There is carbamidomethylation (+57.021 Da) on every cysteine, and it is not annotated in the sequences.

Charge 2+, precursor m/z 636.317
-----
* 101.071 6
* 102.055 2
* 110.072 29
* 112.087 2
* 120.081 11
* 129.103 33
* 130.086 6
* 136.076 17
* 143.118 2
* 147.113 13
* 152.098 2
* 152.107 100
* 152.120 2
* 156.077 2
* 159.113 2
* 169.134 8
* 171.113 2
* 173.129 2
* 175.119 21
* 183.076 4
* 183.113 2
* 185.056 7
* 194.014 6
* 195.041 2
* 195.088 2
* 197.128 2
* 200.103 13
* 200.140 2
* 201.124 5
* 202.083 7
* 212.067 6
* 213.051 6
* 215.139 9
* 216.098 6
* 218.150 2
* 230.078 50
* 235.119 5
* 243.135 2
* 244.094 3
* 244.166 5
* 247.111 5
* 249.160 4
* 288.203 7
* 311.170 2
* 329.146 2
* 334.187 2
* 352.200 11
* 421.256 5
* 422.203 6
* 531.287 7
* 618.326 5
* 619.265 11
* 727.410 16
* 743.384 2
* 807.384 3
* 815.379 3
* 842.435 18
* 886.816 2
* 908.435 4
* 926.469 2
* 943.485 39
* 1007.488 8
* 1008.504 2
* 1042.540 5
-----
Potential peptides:
  DNVTDK(+68.03)NELR (99%)
Modified residues: crotonylation on K6
Share of listed intensity explained: 32%
Backbone bonds with an ion: 7 of 9
From protein: Asparagine synthetase B [glutamine-hydrolyzing] (asnB, P22106)
Location: 204-213
Species: Escherichia coli
Measured neutral mass: 1270.619 Da
Stretches of unproven order: D1-N2, N7-E8
Assignments:
-----
* 101.071 6 [?]
* 102.055 2 [immonium E]
* 110.072 29 [?]
* 112.087 2 [immonium R-NH3]
* 120.081 11 [?]
* 129.103 33 [?]
* 130.086 6 [?]
* 136.076 17 [?]
* 143.118 2 [?]
* 147.113 13 [?]
* 152.098 2 [?]
* 152.107 100 [?]
* 152.120 2 [?]
* 156.077 2 [?]
* 159.113 2 [?]
* 169.134 8 [?]
* 171.113 2 [?]
* 173.129 2 [?]
* 175.119 21 [y1]
* 183.076 4 [?]
* 183.113 2 [?]
* 185.056 7 [?]
* 194.014 6 [?]
* 195.041 2 [?]
* 195.088 2 [?]
* 197.128 2 [?]
* 200.103 13 [?]
* 200.140 2 [?]
* 201.124 5 [?]
* 202.083 7 [a2]
* 212.067 6 [b2-H2O]
* 213.051 6 [b2-NH3]
* 215.139 9 [?]
* 216.098 6 [?]
* 218.150 2 [?]
* 230.078 50 [b2]
* 235.119 5 [?]
* 243.135 2 [?]
* 244.094 3 [?]
* 244.166 5 [?]
* 247.111 5 [?]
* 249.160 4 [?]
* 288.203 7 [y2]
* 311.170 2 [?]
* 329.146 2 [b3]
* 334.187 2 [?]
* 352.200 11 [?]
* 421.256 5 [?]
* 422.203 6 [?]
* 531.287 7 [y4]
* 618.326 5 [?]
* 619.265 11 [?]
* 727.410 16 [y5]
* 743.384 2 [?]
* 807.384 3 [?]
* 815.379 3 [?]
* 842.435 18 [y6]
* 886.816 2 [?]
* 908.435 4 [?]
* 926.469 2 [?]
* 943.485 39 [y7]
* 1007.488 8 [?]
* 1008.504 2 [?]
* 1042.540 5 [?]
-----

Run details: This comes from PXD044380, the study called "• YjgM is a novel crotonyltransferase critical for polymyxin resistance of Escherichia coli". Sample from Escherichia coli. Whole-cell protein digested with trypsin; crotonyl-lysine peptides enriched with anti-crotonyl resin; nanoLC on a 15 cm C18 column with a 40 min gradient; NSI Q Exactive Plus MS/MS. Sample details: material: whole-cell protein; genotype: wild type; extract: crotonyl-lysine peptide enrichment. Peptides were produced with trypsin as the protease. The technique used to fragment the peptides was HCD.